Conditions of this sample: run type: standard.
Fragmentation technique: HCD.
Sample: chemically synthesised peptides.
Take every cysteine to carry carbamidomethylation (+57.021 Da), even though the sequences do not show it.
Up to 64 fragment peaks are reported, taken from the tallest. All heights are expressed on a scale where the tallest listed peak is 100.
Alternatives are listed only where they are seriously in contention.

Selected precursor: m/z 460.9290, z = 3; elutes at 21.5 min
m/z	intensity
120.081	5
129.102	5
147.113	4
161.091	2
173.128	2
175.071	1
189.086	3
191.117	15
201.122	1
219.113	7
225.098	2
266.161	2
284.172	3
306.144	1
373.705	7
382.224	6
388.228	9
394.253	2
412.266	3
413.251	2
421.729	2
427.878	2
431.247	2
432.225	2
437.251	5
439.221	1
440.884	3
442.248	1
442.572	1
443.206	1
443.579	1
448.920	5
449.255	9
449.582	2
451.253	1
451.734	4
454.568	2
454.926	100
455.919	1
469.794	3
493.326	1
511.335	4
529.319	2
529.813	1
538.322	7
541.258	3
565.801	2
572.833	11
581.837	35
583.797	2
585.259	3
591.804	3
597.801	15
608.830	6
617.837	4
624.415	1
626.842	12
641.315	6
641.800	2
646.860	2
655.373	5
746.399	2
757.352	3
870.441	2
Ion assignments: 454.926 -> p-H2O^3+, 581.837 -> y10^2+, 191.117 -> a2, 572.833 -> y10-H2O^2+, 388.228 -> y10^3+, 538.322 -> y9^2+, 219.113 -> b2, 608.830 -> b11-H2O^2+, 437.251 -> y11^3+, 129.102 -> y1-H2O, 120.081 -> immonium F, 655.373 -> y11^2+, 511.335 -> y4, 617.837 -> b11^2+, 147.113 -> y1, 284.172 -> y2, 469.794 -> y8^2+, 757.352 -> b7, 412.266 -> y3, 870.441 -> b8, 173.128 -> LS-CO internal, 413.251 -> y7^2+, 394.253 -> y3-H2O, 529.319 -> y9-H2O^2+, 646.860 -> y11-NH3^2+, 225.098 -> SH internal, 266.161 -> y2-H2O, 306.144 -> b3, 493.326 -> y4-H2O, 529.813 -> y9-NH3^2+, 624.415 -> y5, 443.206 -> b4, 201.122 -> LS internal
Interpretation: AFSHLSNLVKHK - 99%
Modifications: none
Bonds covered: 10 of 11
Precursor neutral mass: 1379.765 Da
Order not fixed by the main ion series: S6-N7